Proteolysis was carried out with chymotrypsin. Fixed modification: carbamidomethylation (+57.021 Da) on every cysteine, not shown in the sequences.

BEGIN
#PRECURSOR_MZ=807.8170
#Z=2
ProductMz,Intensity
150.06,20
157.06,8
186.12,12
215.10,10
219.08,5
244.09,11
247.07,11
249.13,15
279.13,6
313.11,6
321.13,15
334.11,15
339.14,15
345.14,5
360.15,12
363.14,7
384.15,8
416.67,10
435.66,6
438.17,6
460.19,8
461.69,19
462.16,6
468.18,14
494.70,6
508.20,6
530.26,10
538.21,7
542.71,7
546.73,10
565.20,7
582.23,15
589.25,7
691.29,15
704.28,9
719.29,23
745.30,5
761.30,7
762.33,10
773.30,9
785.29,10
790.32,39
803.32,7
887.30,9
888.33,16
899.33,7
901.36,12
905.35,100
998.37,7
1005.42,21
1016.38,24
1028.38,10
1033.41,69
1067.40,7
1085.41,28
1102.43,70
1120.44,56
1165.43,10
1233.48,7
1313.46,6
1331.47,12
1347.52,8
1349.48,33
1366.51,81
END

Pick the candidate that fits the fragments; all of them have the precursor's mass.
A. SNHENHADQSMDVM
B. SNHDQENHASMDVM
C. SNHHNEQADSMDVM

A, i.e. SNHENHADQSMDVM. b and y ions matched in the spectrum: 11 for A, 8 for B and 8 for C.

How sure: very high, 99%
What each peak is: y1 = 150.06 | y2 = 249.13 | b3 = 339.14 | b4 = 468.18 | b5 = 582.23 | b6 = 719.29 | b7 = 790.32 | b8 = 905.35 | b9 = 1033.41 | b10 = 1120.44 | b12 = 1366.51 | b3-H2O = 321.13 | b5-NH3 = 565.20 | b7-NH3 = 773.30 | b8-NH3 = 888.33 | b9-NH3 = 1016.38 | b9-H2O++ = 508.20 | b10-H2O = 1102.43 | b11-H2O = 1233.48 | b12-NH3 = 1349.48 | a6 = 691.29 | a7 = 762.33 | a9 = 1005.42 | int. DV = 215.10 | int. SM = 219.08 | int. EN = 244.09 | int. MD = 247.07 | int. SMD = 334.11 | int. NHAD = 438.17 | int. DQSM = 462.16